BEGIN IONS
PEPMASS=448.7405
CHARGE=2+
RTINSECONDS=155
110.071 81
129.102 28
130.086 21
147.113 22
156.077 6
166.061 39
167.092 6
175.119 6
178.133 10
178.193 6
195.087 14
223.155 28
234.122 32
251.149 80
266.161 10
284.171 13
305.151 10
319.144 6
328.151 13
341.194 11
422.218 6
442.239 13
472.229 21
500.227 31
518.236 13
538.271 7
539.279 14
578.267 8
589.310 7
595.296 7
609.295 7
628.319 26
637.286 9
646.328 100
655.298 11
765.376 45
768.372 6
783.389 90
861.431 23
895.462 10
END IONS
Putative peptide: LHGFTGHK
Estimated probability: 0.99
Lower-ranked matches: nothing close
Chemical formula: C41H61N13O10; Monoisotopic mass: 895.4664 Da; Precursor mass error: +0.0 ppm; Intensity explained: 68%; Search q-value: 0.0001; Stretches of unproven order: none
Ions assigned: y6 = 646.33; y7 = 783.39; imm(H) = 110.07; b2 = 251.15; y7-H2O = 765.38; a2 = 223.16; y1-H2O = 129.10; y6-H2O = 628.32; y1 = 147.11; y1-NH3 = 130.09; internal-HG = 195.09; y2 = 284.17; y4 = 442.24; y3 = 341.19; y2-H2O = 266.16; b6-H2O = 595.30; b5-H2O = 538.27; y5 = 589.31; internal-HG-CO = 167.09

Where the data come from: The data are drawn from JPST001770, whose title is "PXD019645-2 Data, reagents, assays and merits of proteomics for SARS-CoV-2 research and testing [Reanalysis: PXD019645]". Digestion of the proteins employed trypsin. Measured on Orbitrap Fusion Lumos.